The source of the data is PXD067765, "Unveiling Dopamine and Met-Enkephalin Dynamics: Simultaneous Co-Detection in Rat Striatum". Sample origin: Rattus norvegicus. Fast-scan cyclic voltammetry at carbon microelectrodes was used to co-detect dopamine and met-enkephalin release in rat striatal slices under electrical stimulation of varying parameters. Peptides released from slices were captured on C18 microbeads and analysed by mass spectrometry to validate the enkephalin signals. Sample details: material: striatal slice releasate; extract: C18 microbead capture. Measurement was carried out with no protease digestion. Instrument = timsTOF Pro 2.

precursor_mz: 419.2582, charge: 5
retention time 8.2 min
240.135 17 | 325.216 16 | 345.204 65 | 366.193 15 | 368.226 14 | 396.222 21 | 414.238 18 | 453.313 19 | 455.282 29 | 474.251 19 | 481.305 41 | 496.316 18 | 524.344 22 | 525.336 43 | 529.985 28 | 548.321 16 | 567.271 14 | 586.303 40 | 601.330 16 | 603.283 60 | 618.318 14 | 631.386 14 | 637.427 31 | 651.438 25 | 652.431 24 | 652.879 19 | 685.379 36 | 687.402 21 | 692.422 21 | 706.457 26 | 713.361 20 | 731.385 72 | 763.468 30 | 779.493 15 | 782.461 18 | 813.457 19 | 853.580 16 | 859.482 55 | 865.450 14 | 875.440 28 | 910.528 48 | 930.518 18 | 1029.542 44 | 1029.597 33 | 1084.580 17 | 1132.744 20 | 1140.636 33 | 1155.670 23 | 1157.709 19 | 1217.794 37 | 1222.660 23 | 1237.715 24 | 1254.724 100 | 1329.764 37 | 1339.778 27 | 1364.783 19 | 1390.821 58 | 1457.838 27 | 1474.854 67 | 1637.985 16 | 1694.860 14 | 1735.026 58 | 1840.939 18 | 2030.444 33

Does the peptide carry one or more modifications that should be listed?
Negative.

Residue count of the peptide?
It contains 19 residues.

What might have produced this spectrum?
TKKPAALKPKVAKKEEPTK
P(correct): 99%

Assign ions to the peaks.
y11 at 1254.72; y6 at 731.39; y3 at 345.20; y5 at 603.28; y16 at 1735.03; y7 at 859.48; internal-PAALK at 481.31; y9 at 1029.60; y10-17 at 1140.64; b4 at 455.28; y11-17 at 1237.72; internal-PKVAK at 524.34; b7-18 at 692.42; y6-18 at 713.36; internal-KPKV at 453.31; y12-18 at 1364.78; y10 at 1157.71; y4 at 474.25; y8 at 930.52; internal-PAA at 240.14; y15 at 1637.99; internal-PKV at 325.22; y6^2 at 366.19; internal-KPAA at 368.23

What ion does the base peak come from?
m/z 1254.724 = y11; the last 11 residues (PKVAKKEEPTK), charge 1+.

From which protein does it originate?
Microtubule-associated protein 1B (Map1b, P15205), residues 746 to 764.

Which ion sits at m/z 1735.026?
For m/z 1735.026, the assignment is y16: the last 16 residues (PAALKPKVAKKEEPTK), charge 1+.

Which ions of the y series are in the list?
y3, y4, y5, y6, y7, y8, y9, y10, y11, y15 and y16.